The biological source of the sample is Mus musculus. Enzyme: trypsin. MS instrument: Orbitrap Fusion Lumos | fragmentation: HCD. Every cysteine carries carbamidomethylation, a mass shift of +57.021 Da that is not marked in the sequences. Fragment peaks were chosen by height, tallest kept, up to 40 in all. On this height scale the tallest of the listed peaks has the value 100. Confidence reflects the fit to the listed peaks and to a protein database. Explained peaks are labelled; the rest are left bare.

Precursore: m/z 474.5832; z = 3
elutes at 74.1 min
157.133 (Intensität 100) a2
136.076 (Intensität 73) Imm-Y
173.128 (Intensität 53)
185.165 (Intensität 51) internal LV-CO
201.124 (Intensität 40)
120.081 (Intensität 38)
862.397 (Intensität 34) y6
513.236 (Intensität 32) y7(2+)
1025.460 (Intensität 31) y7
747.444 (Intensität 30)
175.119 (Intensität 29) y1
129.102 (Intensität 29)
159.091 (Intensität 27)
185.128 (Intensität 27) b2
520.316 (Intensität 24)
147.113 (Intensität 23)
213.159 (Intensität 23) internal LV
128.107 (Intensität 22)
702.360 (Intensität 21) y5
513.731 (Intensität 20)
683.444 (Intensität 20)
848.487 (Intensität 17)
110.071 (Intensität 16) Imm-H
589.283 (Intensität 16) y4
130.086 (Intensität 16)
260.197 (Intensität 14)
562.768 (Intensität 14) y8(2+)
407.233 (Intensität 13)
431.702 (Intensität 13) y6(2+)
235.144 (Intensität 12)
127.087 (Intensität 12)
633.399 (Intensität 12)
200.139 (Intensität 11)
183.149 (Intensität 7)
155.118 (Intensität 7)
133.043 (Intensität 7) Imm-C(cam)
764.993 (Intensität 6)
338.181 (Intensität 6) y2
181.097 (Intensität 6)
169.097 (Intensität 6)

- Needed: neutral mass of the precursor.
  Applying (m/z − 1.00728) × 3 yields 1420.728 Da.

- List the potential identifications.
  AILVYCLNHYR
Confidence: 99%